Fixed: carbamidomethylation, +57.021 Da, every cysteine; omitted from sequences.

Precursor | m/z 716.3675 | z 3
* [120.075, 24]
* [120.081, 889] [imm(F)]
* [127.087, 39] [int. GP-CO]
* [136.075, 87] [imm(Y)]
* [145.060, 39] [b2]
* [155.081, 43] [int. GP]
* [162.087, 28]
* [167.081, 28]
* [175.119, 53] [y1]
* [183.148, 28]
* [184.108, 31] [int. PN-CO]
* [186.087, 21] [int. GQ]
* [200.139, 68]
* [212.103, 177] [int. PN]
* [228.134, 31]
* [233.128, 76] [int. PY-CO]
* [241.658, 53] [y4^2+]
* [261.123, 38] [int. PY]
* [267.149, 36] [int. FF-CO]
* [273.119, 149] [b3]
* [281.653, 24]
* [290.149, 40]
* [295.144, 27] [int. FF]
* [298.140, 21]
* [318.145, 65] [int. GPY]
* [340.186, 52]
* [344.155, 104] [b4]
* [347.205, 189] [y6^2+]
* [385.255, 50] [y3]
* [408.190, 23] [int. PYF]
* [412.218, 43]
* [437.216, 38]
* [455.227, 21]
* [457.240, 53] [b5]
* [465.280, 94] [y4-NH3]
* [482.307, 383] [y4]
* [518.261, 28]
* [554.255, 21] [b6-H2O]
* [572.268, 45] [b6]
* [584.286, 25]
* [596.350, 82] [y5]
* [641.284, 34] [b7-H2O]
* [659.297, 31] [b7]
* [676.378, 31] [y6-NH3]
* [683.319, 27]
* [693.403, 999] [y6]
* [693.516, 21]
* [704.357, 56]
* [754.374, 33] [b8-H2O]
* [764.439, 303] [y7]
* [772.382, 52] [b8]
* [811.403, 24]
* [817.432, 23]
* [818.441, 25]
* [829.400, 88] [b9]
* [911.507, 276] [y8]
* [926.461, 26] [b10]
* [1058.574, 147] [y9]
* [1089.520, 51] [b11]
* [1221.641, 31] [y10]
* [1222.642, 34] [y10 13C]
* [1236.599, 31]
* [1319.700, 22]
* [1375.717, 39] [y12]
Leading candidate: SGQALDSIGPYFFAPNPPLR - 99%
Modifications: none; Molecular formula: C100H147N25O28; Precursor mass error: -1.9 ppm; Share of listed intensity explained: 87%; Bonds covered: 17 of 19; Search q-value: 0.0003; Measured neutral mass: 2146.081 Da; Order not fixed by the main ion series: S1-G2, P18-L19

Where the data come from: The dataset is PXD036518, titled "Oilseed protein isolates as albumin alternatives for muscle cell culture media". The study tests bulk oilseed protein isolates from rapeseed, cottonseed and soybean as cheap replacements for recombinant albumin in serum-free media for bovine muscle stem cells. The isolates were characterized by shotgun proteomics to relate their protein composition to their function in culture. Sample conditions: organism: Brassica napus; material: rapeseed protein isolate; extract: alkaline extraction, acid precipitation, soluble at pH 7.2, ultrafiltration 3 kDa. The digesting enzyme was trypsin. Mass spectrometer: Orbitrap Exploris 480. Fragmentation method: HCD.